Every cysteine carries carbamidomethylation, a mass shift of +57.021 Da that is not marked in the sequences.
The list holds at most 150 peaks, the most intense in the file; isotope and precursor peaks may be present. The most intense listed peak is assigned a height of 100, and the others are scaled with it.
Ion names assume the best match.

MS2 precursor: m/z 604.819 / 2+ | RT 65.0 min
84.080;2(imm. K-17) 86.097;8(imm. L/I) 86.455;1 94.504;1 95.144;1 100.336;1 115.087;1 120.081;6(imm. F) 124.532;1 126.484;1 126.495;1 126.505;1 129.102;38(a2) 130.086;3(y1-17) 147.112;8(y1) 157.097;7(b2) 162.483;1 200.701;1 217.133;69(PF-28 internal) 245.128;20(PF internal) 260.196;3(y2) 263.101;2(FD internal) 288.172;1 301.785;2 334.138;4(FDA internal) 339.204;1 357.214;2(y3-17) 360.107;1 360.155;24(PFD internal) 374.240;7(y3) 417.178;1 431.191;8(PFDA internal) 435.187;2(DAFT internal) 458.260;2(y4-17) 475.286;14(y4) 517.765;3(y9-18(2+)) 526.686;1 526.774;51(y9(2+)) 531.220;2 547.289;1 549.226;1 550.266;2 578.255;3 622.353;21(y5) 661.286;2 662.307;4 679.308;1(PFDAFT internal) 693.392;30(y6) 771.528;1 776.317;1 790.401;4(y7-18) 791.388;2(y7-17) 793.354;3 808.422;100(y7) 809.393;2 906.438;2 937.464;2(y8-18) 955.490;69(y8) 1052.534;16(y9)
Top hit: GVPFDAFTNLK [very strong, 99%]
Calculated mass: 1207.6237 Da; Bond coverage: 9 of 10; Protein's organism: Sordaria macrospora; Observed mass: 1207.623 Da; Order taken from the database: G1-V2

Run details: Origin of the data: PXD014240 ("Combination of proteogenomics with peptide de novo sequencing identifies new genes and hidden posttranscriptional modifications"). The sample derives from Sordaria macrospora. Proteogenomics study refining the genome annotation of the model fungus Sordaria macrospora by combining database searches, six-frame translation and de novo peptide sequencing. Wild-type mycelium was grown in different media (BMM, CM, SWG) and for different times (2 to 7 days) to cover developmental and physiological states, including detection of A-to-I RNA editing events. The sample: strain: R19027 (wild type); genotype: wild type; genome: PRJNA391581; material: mycelium; time: 7 days; medium: BMM liquid medium; method: trypsin digestion, pH 8. Proteolytic enzyme: trypsin.